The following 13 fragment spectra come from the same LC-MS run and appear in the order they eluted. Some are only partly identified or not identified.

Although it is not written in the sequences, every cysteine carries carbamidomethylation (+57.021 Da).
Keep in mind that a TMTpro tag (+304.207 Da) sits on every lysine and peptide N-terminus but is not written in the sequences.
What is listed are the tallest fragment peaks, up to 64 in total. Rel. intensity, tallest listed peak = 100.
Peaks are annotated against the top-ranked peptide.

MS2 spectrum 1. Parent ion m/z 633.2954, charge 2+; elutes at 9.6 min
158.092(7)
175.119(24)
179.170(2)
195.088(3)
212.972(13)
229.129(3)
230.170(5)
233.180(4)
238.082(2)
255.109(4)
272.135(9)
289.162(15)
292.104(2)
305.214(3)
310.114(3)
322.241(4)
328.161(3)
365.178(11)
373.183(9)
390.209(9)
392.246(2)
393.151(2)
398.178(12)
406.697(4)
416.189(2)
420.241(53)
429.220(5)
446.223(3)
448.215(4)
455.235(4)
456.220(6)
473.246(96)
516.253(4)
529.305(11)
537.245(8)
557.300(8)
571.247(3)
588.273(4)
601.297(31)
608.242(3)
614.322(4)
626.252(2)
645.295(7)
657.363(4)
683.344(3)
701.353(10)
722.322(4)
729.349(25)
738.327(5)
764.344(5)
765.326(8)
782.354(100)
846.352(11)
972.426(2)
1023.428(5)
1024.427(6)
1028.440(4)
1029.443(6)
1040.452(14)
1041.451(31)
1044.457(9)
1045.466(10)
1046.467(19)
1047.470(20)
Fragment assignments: y1 +R = 175.119, y2 +N = 289.162, y3 +T = 390.209, y4 +M(+15.99) = 537.245, y7 +HGD = 846.352, b1 +D = 420.241, b2 +H = 557.300, b3 +G = 614.322, b4 +D = 729.349, b4^2 = 365.178, y1-NH3 = 158.092, y2-NH3 = 272.135, y3-NH3 = 373.183, y4-CH4SO = 473.246, y5-CH4SO = 588.273, y6-CH4SO = 645.295, y7-CH4SO = 782.354, a1 = 392.246, a2 = 529.305, a4 = 701.353, precursor-CH4SO^2 = 601.297, int HGD = 310.114, whole tag = 305.214
Putative IDs:
1. DHGDM(+15.99)TNR [high]
Elemental formula: C43[13C]7H81N15[15N]2O19S
Monoisotopic mass: 1264.5791 Da
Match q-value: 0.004
From protein: Pre-mRNA-processing-splicing factor 8 (Prpf8, G3V6H2)

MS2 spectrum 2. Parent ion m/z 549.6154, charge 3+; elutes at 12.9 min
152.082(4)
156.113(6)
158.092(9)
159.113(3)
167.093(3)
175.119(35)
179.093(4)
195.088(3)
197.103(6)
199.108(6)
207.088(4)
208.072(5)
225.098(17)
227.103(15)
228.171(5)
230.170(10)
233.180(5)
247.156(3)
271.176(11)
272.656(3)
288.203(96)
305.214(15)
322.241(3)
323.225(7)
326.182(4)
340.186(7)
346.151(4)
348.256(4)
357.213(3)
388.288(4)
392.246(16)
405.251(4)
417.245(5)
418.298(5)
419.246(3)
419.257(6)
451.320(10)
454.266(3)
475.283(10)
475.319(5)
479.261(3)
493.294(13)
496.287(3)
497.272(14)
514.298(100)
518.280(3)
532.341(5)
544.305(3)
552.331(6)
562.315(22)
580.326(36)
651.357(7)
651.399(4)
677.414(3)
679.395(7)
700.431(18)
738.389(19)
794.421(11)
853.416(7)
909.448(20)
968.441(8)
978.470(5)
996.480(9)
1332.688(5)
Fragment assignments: y1 +R = 175.119, y2 +L = 288.203, y3 +E = 417.245, y4 +P = 514.298, y5 +H = 651.357, y5^2 = 326.182, y6 +S = 738.389, y7 +D = 853.416, y8 +D = 968.441, b1 +S = 392.246, b2 +T = 493.294, b3 +S = 580.326, b4 +V = 679.395, b5 +D = 794.421, b6 +D = 909.448, b7 +S = 996.480, y1-NH3 = 158.092, y2-NH3 = 271.176, y4-H2O = 496.287, y4-NH3 = 497.272, b2-H2O = 475.283, b3-H2O = 562.315, b7-H2O = 978.470, a3 = 552.331, a4 = 651.399, int SH-CO = 197.103, int PE-CO = 199.108, int SH-H2O = 207.088, int SH = 225.098, int PE = 227.103, int PEL = 340.186, whole tag = 305.214
Putative IDs:
1. STSVDDSHPELR [very high]
Elemental formula: C62[13C]7H112N18[15N]2O26
Monoisotopic mass: 1645.8232 Da
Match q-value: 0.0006
From protein: G protein-coupled receptor 101 (Gpr101, D4ABK4)

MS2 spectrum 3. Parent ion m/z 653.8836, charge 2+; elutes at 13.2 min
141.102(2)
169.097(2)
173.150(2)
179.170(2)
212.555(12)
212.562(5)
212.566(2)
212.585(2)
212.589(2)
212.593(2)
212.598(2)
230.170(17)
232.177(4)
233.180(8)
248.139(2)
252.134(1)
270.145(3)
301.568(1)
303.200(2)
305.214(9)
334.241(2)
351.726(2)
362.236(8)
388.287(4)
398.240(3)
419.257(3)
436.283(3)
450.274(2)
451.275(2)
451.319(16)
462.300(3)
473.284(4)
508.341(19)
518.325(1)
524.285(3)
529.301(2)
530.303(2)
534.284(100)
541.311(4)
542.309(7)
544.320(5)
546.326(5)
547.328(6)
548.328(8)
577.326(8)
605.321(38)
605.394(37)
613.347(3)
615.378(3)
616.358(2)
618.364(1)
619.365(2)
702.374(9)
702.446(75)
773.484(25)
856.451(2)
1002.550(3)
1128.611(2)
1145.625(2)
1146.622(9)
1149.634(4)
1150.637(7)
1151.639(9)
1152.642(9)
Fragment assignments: y1 +K = 451.319, y2 +G = 508.341, y3 +P = 605.394, y4 +P = 702.446, y4^2 = 351.726, y5 +A = 773.484, b1 +G = 362.236, b3 +DG = 534.284, b4 +A = 605.321, b5 +P = 702.374, b7 +PG = 856.451, a1 = 334.241, a4 = 577.326, int AP-CO = 141.102, int AP = 169.097, int PPG = 252.134, whole tag = 305.214
Putative IDs:
1. GDGAPPGK [low]
2. GDAGPPGK [very low]
The order of two neighbouring residues is in doubt.

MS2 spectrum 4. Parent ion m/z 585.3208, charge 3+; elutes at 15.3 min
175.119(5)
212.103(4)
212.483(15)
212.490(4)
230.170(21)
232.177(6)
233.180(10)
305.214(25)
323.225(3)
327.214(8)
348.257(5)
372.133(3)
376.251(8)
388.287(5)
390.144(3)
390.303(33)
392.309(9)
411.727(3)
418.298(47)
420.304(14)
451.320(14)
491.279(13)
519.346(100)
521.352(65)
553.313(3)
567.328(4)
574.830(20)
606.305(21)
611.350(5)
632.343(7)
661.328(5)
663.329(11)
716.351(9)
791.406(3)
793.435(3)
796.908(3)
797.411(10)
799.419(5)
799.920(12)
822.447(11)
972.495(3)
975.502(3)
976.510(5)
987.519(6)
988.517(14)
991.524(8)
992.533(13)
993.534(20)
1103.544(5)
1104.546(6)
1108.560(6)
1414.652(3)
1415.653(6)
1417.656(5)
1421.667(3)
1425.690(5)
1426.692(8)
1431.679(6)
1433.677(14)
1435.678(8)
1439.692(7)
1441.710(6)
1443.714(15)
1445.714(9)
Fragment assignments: y1 +K = 451.320, y2 +C = 611.350, y4 +PN = 822.447, y4^2 = 411.727, y7^2 +GLR = 574.830, y8^2 +D = 632.343, b1 +A = 376.251, b2 +D = 491.279, b3 +D = 606.305, b4 +G = 663.329, a1 = 348.257, whole tag = 305.214
Putative IDs:
1. ADDGLRPNCK [very high]
Elemental formula: C61[13C]14H126N18[15N]4O23S
Monoisotopic mass: 1752.9438 Da
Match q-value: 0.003

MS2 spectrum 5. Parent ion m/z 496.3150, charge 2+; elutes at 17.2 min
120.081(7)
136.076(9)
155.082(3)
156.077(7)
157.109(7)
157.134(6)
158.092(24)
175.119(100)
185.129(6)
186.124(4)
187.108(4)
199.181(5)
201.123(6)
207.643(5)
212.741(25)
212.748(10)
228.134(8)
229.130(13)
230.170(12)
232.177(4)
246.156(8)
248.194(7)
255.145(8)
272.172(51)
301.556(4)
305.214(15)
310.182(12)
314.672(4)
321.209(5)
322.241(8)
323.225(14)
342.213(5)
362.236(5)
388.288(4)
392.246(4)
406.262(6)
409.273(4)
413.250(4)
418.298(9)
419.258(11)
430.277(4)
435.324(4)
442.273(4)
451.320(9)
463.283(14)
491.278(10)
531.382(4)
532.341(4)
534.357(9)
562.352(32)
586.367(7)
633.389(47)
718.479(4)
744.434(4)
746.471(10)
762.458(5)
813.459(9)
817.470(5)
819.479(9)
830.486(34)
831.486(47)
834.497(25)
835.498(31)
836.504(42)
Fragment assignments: y1 +R = 175.119, y2 +A = 246.156, y4 +AI = 430.277, y6 +GV = 586.367, b1 +T = 406.262, b2 +G = 463.283, b3 +V = 562.352, b4 +A = 633.389, b5 +I = 746.471, y1-H2O = 157.109, y1-NH3 = 158.092, y2-NH3 = 229.130, y3-NH3 = 342.213, y4-NH3 = 413.250, a3 = 534.357, a5 = 718.479, int GVA = 228.134, whole tag = 305.214
Putative IDs:
1. TGVAIAR [high]
Elemental formula: C37[13C]7H79N11[15N]2O12
Monoisotopic mass: 990.6147 Da
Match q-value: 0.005
From protein: Nuclear pore membrane glycoprotein 210 (Nup210, P11654)

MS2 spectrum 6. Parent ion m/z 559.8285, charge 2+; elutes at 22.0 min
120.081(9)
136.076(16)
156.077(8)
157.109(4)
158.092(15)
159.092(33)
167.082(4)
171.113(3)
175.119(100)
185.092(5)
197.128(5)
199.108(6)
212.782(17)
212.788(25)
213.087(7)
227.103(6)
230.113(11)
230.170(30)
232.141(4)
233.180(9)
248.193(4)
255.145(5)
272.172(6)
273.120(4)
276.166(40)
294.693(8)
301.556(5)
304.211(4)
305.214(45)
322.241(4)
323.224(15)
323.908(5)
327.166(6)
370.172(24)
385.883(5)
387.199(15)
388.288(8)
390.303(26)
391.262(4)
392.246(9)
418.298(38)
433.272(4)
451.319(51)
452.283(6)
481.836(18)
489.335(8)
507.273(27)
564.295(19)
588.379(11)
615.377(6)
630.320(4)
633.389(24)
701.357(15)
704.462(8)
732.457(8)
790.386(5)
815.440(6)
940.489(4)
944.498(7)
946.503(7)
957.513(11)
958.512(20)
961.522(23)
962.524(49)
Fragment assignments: y1 +R = 175.119, y3 +PD = 387.199, y6 +SGV = 630.320, y7 +A = 701.357, b1 +L = 418.298, b2 +A = 489.335, b4 +SG = 633.389, b5 +V = 732.457, y1-H2O = 157.109, y1-NH3 = 158.092, y2-NH3 = 273.120, y3-NH3 = 370.172, b4-H2O = 615.377, a1 = 390.303, a5 = 704.462, whole tag = 305.214
Putative IDs:
1. LASGVPDR [moderate]

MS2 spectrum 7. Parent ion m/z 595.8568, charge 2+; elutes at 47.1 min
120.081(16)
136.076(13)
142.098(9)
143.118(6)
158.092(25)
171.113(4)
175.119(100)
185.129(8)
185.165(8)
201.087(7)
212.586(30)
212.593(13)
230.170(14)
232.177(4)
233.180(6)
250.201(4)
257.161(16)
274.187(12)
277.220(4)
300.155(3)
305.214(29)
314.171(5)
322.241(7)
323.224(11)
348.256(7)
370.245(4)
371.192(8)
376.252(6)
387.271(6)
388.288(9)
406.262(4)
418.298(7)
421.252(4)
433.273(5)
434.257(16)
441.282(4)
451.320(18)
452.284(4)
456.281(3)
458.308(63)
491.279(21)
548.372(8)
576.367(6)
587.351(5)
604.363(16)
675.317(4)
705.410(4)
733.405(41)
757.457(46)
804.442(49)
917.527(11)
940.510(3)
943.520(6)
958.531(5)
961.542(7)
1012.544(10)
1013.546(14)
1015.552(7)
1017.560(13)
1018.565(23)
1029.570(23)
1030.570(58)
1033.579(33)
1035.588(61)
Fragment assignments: y1 +R = 175.119, y2 +V = 274.187, y3 +L = 387.271, y4 +A = 458.308, y5 +E = 587.351, y7 +GI = 757.457, b1 +E = 434.257, b2 +G = 491.279, b3 +I = 604.363, b4 +E = 733.405, b5 +A = 804.442, b6 +L = 917.527, y1-NH3 = 158.092, y2-NH3 = 257.161, y3-NH3 = 370.245, y4-NH3 = 441.282, a1 = 406.262, a3 = 576.367, a4 = 705.410, int GI-CO = 143.118, int GI = 171.113, int AL = 185.129, int EA = 201.087, int GIE = 300.155, int IEA = 314.171, int GIEA = 371.192, whole tag = 305.214
Putative IDs:
1. EGIEALVR [very high]
Elemental formula: C46[13C]7H92N12[15N]2O16
Monoisotopic mass: 1189.6991 Da
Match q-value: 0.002
From protein: Similar to F-box and leucine-rich repeat protein 2 (Predicted), isoform CRA_a (Fbxl2, A6I3N0)

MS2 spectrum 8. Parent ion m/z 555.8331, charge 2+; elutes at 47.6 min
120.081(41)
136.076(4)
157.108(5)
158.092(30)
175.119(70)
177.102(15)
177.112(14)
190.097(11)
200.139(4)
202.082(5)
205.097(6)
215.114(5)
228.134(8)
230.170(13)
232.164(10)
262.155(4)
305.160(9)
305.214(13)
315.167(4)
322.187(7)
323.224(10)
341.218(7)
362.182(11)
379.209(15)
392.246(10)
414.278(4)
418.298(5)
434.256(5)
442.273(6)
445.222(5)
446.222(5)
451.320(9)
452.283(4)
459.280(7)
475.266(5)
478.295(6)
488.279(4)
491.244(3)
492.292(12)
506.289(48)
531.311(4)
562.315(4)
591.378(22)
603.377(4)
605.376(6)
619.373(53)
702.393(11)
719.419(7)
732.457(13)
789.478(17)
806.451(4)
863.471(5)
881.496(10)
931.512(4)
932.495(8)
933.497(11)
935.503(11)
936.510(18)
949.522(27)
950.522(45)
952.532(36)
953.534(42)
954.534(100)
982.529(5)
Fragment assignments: y1 +R = 175.119, y2 +F = 322.187, y3 +G = 379.209, y4 +L = 492.292, y5 +L = 605.376, y6 +N = 719.419, b1 +S = 392.246, b2 +N = 506.289, b3 +L = 619.373, b4 +L = 732.457, b5 +G = 789.478, y1-H2O = 157.108, y1-NH3 = 158.092, y2-NH3 = 305.160, y3-NH3 = 362.182, y4-NH3 = 475.266, y6-NH3 = 702.393, b2-H2O = 488.279, a2 = 478.295, a3 = 591.378, int GF-CO = 177.102, int NL-CO = 200.139, int GF = 205.097, int NL = 228.134, int NLL = 341.218, immonium F = 120.081, whole tag = 305.214
Putative IDs:
1. SNLLGFR [high]
Elemental formula: C44[13C]7H84N12[15N]2O13
Monoisotopic mass: 1109.6518 Da
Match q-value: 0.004
From protein: Thimet oligopeptidase (Thop1, P24155)

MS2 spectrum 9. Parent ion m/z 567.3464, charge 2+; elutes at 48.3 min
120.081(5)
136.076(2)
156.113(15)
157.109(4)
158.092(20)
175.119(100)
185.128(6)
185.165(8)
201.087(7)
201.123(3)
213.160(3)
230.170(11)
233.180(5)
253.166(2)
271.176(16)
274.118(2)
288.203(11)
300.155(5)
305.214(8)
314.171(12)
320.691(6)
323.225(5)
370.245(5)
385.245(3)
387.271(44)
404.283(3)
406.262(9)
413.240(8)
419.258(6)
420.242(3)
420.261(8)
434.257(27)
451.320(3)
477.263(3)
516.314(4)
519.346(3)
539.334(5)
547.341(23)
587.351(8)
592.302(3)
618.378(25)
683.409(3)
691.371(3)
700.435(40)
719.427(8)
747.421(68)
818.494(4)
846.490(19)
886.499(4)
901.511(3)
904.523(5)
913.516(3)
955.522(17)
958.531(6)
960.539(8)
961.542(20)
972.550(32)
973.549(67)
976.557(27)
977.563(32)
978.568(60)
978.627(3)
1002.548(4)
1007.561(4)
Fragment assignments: y1 +R = 175.119, y2 +L = 288.203, y3 +V = 387.271, y4 +E = 516.314, y5 +A = 587.351, y6 +L = 700.435, b1 +E = 434.257, b2 +L = 547.341, b3 +A = 618.378, b4 +E = 747.421, b5 +V = 846.490, y1-H2O = 157.109, y1-NH3 = 158.092, y2-NH3 = 271.176, y3-NH3 = 370.245, y6-NH3 = 683.409, a1 = 406.262, a2 = 519.346, a4 = 719.427, a5 = 818.494, int LA = 185.128, int VL-CO = 185.165, int AE = 201.087, int VL = 213.160, int AEV = 300.155, int LAE = 314.171, int LAEV = 413.240, whole tag = 305.214
Putative IDs:
1. ELAEVLR [high]
Elemental formula: C44[13C]7H89N11[15N]2O15
Monoisotopic mass: 1132.6777 Da
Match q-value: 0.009
From protein: LOC681708 protein (Tmem41a, A0A9K3Y6N6)

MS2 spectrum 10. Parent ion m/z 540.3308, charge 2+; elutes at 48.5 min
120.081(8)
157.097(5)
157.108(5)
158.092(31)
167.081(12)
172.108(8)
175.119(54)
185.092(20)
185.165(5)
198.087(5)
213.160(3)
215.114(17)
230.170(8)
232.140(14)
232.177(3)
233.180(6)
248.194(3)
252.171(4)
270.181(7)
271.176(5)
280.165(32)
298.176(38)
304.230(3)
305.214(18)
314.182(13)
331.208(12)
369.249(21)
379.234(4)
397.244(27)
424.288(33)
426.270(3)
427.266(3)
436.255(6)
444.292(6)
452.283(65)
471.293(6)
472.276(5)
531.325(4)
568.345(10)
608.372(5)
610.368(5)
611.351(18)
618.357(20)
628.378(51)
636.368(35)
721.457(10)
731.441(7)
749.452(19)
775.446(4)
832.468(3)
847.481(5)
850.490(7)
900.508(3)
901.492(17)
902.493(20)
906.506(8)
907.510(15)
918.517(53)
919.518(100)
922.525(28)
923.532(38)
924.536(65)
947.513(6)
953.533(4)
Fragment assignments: y1 +R = 175.119, y2 +G = 232.140, y3 +V = 331.208, y4 +L = 444.292, y5 +S = 531.325, b1 +M = 436.255, b3 +LS = 636.368, b4 +L = 749.452, y1-H2O = 157.108, y1-NH3 = 158.092, y2-NH3 = 215.114, y3-NH3 = 314.182, y4-NH3 = 427.266, b3-H2O = 618.357, b4-H2O = 731.441, a3 = 608.372, a4 = 721.457, int LVG = 270.181, whole tag = 305.214
Putative IDs:
1. MLSLVGR [high]
Elemental formula: C41[13C]7H87N11[15N]2O12S
Monoisotopic mass: 1078.6493 Da
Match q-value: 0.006

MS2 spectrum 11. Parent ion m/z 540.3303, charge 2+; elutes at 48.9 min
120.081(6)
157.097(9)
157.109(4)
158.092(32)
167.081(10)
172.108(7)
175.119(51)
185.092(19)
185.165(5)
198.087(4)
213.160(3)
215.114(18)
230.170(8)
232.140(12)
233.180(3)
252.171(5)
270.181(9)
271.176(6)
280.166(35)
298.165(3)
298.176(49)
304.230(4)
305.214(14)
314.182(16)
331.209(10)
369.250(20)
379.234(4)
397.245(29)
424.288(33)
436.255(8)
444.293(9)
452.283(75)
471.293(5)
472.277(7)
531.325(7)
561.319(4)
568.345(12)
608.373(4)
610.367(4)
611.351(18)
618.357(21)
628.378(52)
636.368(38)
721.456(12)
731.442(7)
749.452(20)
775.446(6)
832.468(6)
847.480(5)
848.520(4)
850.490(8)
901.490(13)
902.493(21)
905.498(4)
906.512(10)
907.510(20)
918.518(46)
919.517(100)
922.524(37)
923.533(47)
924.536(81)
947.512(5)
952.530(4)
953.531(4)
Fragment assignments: y1 +R = 175.119, y2 +G = 232.140, y3 +V = 331.209, y4 +L = 444.293, y5 +S = 531.325, b1 +M = 436.255, b3 +LS = 636.368, b4 +L = 749.452, b5 +V = 848.520, y1-H2O = 157.109, y1-NH3 = 158.092, y2-NH3 = 215.114, y3-NH3 = 314.182, b3-H2O = 618.357, b4-H2O = 731.442, a3 = 608.373, a4 = 721.456, int LVG = 270.181, whole tag = 305.214
Putative IDs:
1. MLSLVGR [high]
Elemental formula: C41[13C]7H87N11[15N]2O12S
Monoisotopic mass: 1078.6493 Da
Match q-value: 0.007

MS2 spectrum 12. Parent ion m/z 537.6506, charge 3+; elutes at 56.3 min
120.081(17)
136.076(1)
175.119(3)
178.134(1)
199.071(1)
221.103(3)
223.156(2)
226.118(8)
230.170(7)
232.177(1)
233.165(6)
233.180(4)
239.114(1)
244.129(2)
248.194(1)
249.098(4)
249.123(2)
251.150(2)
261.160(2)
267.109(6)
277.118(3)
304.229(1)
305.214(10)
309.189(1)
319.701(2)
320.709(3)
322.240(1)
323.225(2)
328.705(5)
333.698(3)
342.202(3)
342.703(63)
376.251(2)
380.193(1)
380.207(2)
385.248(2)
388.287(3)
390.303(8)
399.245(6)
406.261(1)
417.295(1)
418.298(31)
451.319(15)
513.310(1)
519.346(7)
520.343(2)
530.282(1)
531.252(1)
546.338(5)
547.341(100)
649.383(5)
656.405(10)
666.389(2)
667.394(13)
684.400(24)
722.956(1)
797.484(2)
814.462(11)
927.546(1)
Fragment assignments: y1 +K = 451.319, y3 +ES = 667.394, y4 +F = 814.462, y5 +L = 927.546, b1 +L = 418.298, b2 +E = 547.341, b3 +H = 684.400, b3^2 = 342.703, b4 +L = 797.484, b4^2 = 399.245, y2-H2O = 520.343, y3-H2O = 649.383, b3-H2O = 666.389, b3-H2O^2 = 333.698, a1 = 390.303, a2 = 519.346, a3 = 656.405, int HL-CO = 223.156, int LF-CO = 233.165, int EH-CO = 239.114, int EH-H2O = 249.098, int FE-CO = 249.123, int HL = 251.150, int LF = 261.160, int EH = 267.109, int FE = 277.118, int EHL = 380.193, immonium F = 120.081, whole tag = 305.214
Putative IDs:
1. LEHLFESK [high]
Elemental formula: C62[13C]14H121N13[15N]4O20
Monoisotopic mass: 1609.9325 Da
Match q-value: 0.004
From protein: Formin homology 2 domain containing 3 (Fhod3, F1LRX2)

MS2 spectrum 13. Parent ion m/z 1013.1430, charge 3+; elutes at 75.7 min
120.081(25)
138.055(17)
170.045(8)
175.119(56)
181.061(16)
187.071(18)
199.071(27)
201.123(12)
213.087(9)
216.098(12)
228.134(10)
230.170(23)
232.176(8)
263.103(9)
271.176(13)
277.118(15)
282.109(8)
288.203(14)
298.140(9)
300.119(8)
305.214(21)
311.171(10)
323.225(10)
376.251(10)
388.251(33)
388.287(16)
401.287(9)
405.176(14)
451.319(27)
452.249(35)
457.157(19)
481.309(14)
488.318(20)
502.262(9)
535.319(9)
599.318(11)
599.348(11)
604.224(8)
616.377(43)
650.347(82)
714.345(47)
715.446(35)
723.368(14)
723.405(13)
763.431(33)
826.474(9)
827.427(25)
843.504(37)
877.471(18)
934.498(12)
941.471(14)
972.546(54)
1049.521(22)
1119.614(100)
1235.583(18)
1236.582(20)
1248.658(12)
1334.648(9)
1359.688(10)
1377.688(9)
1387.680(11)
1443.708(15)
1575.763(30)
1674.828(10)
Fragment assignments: y1 +R = 175.119, y2 +I = 288.203, y3 +I = 401.287, y4 +S = 488.318, y5 +Q = 616.377, y6 +V = 715.446, y7 +Q = 843.504, y8 +E = 972.546, y9 +F = 1119.614, y10 +E = 1248.658, y11 +E = 1377.688, b1 +M(+15.99) = 452.249, b2 +F = 599.318, b3 +D = 714.345, b4 +L = 827.427, b5 +N = 941.471, y2-NH3 = 271.176, y5-NH3 = 599.348, y7-NH3 = 826.474, y11-H2O = 1359.688, y13-CH4SO = 1575.763, y14-CH4SO = 1674.828, b2-CH4SO = 535.319, b3-CH4SO = 650.347, b4-CH4SO = 763.431, b5-CH4SO = 877.471, b6-CH4SO = 934.498, b7-CH4SO = 1049.521, b9-CH4SO = 1235.583, b10-CH4SO = 1334.648, int GE = 187.071, int SI = 201.123, int QS = 216.098, int LN = 228.134, int FD = 263.103, int EF = 277.118, int FEQ = 405.176, immonium F = 120.081, whole tag = 305.214, b9-CH4SO 13C = 1236.582
Putative IDs:
1. M(+15.99)FDLNGDGEVDM(+15.99)EEFEQVQSIIR [very high]
Elemental formula: C123[13C]7H202N30[15N]2O47S2
Monoisotopic mass: 3036.4017 Da
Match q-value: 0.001

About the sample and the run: The sample was obtained from Rattus norvegicus. Recorded for this sample: material: whole brain. Proteolysis: trypsin. Instrument: Orbitrap Fusion, HCD.